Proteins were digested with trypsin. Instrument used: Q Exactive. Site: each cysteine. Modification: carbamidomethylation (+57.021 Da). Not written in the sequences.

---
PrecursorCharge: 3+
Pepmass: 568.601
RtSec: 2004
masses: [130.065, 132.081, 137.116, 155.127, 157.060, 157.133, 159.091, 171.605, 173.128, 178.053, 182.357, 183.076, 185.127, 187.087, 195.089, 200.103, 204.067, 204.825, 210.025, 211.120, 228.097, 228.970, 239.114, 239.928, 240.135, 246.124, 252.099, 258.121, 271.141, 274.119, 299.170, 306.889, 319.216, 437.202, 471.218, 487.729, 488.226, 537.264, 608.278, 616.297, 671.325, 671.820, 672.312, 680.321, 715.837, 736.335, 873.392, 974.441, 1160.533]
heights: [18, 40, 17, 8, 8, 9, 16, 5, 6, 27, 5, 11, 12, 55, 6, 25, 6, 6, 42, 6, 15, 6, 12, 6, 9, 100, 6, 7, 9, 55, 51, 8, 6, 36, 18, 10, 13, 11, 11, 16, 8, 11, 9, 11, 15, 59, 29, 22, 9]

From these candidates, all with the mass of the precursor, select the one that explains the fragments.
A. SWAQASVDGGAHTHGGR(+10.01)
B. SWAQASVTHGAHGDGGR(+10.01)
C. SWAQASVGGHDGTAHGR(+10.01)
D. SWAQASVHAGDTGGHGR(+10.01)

Pick B, SWAQASVTHGAHGDGGR(+10.01). Matched b and y ions by option: 10 for A, 15 for B, 9 for C and 9 for D.

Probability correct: 0.99
Fragment assignments: immonium W at 159.091; y1 at 185.127; int HG at 195.089; int AQ at 200.103; int TH-CO at 211.120; int TH at 239.114; a2 at 246.124; int WA at 258.121; int AQA at 271.141; b2 at 274.119; y3 at 299.170; y9^2 at 437.202; y5 at 471.218; y10^2 at 487.729; y11^2 at 537.264; y6 at 608.278; y13^2 at 616.297; y14-H2O^2 at 671.325; y14^2 at 680.321; y15^2 at 715.837; y8 at 736.335; y9 at 873.392; y10 at 974.441; y12 at 1160.533